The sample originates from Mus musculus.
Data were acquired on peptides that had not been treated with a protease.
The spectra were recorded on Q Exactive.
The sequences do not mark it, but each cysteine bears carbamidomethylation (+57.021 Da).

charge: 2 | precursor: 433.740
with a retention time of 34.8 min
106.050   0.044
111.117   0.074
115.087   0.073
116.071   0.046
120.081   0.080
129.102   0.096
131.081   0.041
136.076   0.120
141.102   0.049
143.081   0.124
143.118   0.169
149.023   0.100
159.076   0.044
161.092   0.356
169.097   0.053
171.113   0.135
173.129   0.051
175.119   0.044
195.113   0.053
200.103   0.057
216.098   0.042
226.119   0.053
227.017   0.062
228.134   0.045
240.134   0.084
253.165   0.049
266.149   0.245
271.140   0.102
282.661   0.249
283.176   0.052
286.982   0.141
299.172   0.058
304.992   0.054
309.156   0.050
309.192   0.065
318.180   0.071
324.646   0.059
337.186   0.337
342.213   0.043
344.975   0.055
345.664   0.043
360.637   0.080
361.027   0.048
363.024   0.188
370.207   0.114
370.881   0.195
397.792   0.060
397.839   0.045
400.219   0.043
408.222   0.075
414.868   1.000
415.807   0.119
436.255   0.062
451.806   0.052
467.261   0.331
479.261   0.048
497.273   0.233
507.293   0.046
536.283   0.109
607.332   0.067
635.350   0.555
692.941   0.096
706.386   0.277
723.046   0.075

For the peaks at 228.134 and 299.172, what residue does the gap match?
Measured gap 71.038 versus residue mass 71.037: a match to alanine (A).

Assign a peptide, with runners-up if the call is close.
VAGAAPPAAAA
How sure: 0.99
Competing matches: nothing close

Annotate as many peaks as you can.
161.092	y2
400.219	y5
497.273	y6
171.113	b2
228.134	b3
299.172	b4
370.207	b5
467.261	b6
635.350	b8
706.386	b9
143.081	y2-18
143.118	a2
342.213	a5
200.103	internal AGA
240.134	internal AAP
266.149	internal APP
271.140	internal AGAA
337.186	internal AAPP
408.222	internal PPAAA

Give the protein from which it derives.
Elastin (Eln, P54320), residues 705 to 715; the same sequence is also encoded elsewhere (other genes: 1).

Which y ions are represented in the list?
y2, y5 and y6.

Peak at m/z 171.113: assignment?
The peak at m/z 171.113 belongs to b2, i.e. the first 2 residues (VA), charge 1+.

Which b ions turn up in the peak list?
b2, b3, b4, b5, b6, b8 and b9.